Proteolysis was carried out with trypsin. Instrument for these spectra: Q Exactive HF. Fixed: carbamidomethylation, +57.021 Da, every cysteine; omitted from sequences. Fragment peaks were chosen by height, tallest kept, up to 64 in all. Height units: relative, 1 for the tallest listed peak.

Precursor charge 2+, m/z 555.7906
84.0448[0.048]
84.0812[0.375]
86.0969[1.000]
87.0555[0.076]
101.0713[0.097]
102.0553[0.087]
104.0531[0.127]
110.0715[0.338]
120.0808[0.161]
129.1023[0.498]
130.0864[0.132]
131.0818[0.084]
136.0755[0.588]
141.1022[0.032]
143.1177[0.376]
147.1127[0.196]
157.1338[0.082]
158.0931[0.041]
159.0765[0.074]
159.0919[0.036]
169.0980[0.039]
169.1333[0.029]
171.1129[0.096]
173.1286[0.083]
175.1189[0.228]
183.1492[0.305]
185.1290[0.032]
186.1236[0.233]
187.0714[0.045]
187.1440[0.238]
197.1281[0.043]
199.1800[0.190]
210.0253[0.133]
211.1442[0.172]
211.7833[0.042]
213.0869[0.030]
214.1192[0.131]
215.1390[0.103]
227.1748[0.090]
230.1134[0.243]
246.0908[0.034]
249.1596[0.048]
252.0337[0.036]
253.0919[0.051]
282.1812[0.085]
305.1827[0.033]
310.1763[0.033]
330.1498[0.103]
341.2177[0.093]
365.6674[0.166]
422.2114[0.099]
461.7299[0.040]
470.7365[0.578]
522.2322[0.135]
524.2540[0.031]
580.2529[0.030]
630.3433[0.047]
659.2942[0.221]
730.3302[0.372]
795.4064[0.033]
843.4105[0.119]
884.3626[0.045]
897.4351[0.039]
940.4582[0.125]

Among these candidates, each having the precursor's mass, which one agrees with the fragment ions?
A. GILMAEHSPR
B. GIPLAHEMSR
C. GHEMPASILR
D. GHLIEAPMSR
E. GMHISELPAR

Best fit: B

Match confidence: 99%
Fragment assignments: {"y1": 175.1189, "y4": 522.2322, "y5": 659.2942, "y5++": 330.1498, "y6": 730.3302, "y6++": 365.6674, "y7": 843.4105, "y7++": 422.2114, "y8": 940.4582, "y8++": 470.7365, "b2": 171.1129, "y1-NH3": 158.0931, "y8-H2O++": 461.7299, "a2": 143.1177, "int. LA-CO": 157.1338, "int. IP-CO": 183.1492, "int. LA": 185.1290, "int. IP": 211.1442, "int. PLA": 282.1812, "E-H2O immonium": 84.0448, "L/I immonium": 86.0969, "E immonium": 102.0553, "M immonium": 104.0531, "H immonium": 110.0715}